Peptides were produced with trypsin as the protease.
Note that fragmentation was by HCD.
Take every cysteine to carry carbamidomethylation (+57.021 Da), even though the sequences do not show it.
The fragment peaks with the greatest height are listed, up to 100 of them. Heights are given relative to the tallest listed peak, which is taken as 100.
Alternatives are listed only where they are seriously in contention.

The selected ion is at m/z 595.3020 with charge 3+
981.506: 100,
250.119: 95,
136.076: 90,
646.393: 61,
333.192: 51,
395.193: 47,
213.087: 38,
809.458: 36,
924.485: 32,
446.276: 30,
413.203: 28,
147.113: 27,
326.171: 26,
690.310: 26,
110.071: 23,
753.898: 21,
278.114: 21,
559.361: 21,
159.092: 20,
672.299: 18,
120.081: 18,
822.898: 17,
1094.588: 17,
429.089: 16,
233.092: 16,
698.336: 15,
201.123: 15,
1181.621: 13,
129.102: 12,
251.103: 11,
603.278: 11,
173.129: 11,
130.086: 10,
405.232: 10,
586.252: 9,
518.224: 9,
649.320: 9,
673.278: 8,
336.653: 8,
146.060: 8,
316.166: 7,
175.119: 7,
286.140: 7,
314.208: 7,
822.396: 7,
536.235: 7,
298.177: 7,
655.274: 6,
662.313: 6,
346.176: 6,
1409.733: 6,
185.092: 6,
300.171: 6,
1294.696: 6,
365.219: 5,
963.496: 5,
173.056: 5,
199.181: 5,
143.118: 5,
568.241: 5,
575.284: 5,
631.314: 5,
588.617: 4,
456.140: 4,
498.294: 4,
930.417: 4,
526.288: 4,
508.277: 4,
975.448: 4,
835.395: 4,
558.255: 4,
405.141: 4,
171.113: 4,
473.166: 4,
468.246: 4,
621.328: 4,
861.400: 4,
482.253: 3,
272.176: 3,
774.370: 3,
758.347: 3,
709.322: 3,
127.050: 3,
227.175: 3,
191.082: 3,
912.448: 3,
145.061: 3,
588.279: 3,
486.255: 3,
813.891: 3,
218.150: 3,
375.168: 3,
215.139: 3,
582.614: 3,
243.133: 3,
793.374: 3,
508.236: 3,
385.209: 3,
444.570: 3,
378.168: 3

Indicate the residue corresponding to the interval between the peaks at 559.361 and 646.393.
A difference of 87.032 is observed; it matches serine (S), residue mass 87.032.

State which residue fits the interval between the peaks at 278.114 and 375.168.
The step is 97.054; proline (P) has residue mass 97.053 and matches it.

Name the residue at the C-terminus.
K (lysine).

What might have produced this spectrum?
NYPDLSLGDYSLLWK
Reliability: near certain

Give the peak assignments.
| m/z | ion |
|---|---|
| 147.113 | y1+ |
| 333.192 | y2+ |
| 446.276 | y3+ |
| 559.361 | y4+ |
| 646.393 | y5+ |
| 809.458 | y6+ |
| 405.232 | y6++ |
| 924.485 | y7+ |
| 981.506 | y8+ |
| 1094.588 | y9+ |
| 1181.621 | y10+ |
| 1294.696 | y11+ |
| 1409.733 | y12+ |
| 753.898 | y13++ |
| 278.114 | b2+ |
| 375.168 | b3+ |
| 603.278 | b5+ |
| 690.310 | b6+ |
| 975.448 | b9+ |
| 129.102 | y1-H2O+ |
| 130.086 | y1-NH3+ |
| 316.166 | y2-NH3+ |
| 963.496 | y8-H2O+ |
| 482.253 | y8-H2O++ |
| 473.166 | b4-NH3+ |
| 586.252 | b5-NH3+ |
| 672.299 | b6-H2O+ |
| 673.278 | b6-NH3+ |
| 250.119 | a2+ |
| 575.284 | a5+ |
| 662.313 | a6+ |
| 143.118 | int(LG-CO) |
| 145.061 | int(GD-CO) |
| 171.113 | int(LG) |
| 173.056 | int(GD) |
| 173.129 | int(LS-CO) |
| 185.092 | int(PD-CO) |
| 199.181 | int(LL-CO) |
| 201.123 | int(LS) |
| 213.087 | int(PD) |
| 227.175 | int(LL) |
| 233.092 | int(YS-H2O) |
| 251.103 | int(YS) |
| 272.176 | int(LW-CO) |
| 286.140 | int(LGD) |
| 300.171 | int(LW) |
| 314.208 | int(LSL) |
| 326.171 | int(PDL) |
| 413.203 | int(PDLS) |
| 526.288 | int(PDLSL) |
| 136.076 | immonium Y |
| 159.092 | immonium W |

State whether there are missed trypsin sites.
Missed cleavages: none.

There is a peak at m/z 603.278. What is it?
Peak m/z 603.278 -> b5+: the first 5 residues (NYPDL), charge 1+.

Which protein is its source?
Steroid 21-hydroxylase (CYP21A2, P08686), residues 104 to 118.

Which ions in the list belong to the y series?
y1, y2, y3, y4, y5, y6, y7, y8, y9, y10, y11, y12 and y13.